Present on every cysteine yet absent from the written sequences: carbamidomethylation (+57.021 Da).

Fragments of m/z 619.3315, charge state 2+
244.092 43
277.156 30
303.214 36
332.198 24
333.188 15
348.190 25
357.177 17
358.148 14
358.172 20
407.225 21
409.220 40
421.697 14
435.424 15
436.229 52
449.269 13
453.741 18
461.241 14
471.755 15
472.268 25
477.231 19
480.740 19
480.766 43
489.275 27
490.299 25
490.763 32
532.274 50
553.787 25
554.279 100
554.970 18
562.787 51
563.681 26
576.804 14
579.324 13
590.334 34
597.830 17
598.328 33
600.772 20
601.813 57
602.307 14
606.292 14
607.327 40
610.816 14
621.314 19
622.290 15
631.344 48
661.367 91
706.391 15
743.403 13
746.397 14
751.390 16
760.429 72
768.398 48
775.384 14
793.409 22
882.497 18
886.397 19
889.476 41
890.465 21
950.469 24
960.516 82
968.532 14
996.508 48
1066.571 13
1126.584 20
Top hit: LQDLHVAEGQK
Posterior probability: 0.99
Modified residues: none | Formula: C53H88N16O18 | Calculated mass: 1236.6463 Da | Share of listed intensity explained: 28% | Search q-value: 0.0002 | Neutral mass: 1236.648 Da | Order not fixed by the main ion series: G9-K11
Identified fragments: y3 (332.198); b3 (357.177); b8++ (453.741); y4 (461.241); y5 (532.274); y10-H2O++ (553.787); y10-NH3++ (554.279); y10++ (562.787); a5 (579.324); b5 (607.327); parent-NH3++ (610.816); y6 (631.344); b6 (706.391); y7 (768.398); y9 (996.508)
Apparently also in the isolation window: YLAEVATGEKR, 2+, precursor 618.83. Ions: b2 (277.156); y2 (303.214); y6 (661.367); y7 (760.429); y8 (889.476); y9 (960.516)

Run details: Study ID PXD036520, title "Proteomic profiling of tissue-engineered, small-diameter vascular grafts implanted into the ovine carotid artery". The sample was obtained from Ovis aries. Proteins were proteolysed with trypsin. Analysis was carried out on timsTOF Pro.